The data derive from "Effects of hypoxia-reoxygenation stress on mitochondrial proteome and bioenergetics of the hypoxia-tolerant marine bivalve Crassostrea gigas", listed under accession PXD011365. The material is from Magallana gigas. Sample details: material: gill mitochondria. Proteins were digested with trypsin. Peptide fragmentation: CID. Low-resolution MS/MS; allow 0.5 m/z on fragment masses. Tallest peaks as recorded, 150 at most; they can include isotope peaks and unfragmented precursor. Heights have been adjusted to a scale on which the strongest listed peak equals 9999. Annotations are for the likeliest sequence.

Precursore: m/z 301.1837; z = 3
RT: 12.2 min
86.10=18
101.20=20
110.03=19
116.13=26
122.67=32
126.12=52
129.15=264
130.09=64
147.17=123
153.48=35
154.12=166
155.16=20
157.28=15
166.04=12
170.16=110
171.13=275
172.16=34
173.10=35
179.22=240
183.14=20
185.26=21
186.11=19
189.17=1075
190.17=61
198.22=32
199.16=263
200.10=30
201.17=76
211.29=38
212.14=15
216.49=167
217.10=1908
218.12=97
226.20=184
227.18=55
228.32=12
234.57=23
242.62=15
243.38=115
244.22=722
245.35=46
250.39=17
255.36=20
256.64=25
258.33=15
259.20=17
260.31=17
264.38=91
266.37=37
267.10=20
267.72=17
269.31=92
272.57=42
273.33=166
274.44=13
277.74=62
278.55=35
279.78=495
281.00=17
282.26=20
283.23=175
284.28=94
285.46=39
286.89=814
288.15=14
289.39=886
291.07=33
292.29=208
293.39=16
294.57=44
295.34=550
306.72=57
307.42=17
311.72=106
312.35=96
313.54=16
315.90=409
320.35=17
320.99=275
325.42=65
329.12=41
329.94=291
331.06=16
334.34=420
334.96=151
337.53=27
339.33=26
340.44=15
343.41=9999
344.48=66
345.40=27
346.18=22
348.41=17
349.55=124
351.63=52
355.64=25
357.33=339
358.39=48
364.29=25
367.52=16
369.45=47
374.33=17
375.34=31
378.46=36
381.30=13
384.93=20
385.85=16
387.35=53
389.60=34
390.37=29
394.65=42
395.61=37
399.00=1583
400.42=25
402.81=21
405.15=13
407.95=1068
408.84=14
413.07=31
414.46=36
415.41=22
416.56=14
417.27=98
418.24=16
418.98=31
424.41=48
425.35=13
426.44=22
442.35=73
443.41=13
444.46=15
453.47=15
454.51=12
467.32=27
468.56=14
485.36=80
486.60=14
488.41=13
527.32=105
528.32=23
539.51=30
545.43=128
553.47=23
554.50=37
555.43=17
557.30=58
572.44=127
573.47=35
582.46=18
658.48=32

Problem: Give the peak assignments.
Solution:
- 244.22: y2 +PK
- 357.33: y3 +L
- 179.22: y3²⁺
- 286.89: y5²⁺ +SK
- 343.41: y6²⁺ +L
- 407.95: y7²⁺ +E
- 217.10: b2 +SE
- 329.94: b6²⁺
- 129.15: y1-H2O
- 334.34: y6-H2O²⁺
- 399.00: y7-H2O²⁺
- 199.16: b2-H2O
- 189.17: a2
- 295.34: precursor-H2O³⁺
- 358.39: y3+i

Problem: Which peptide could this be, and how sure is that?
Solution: SELSKLPK (prob. 99%)

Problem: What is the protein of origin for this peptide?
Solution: Ornithine aminotransferase (A0A8W8IR71), residues 383 to 390; number of other genes with the same peptide: 3.

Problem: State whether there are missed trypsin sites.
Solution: Uncut after K5; total 1.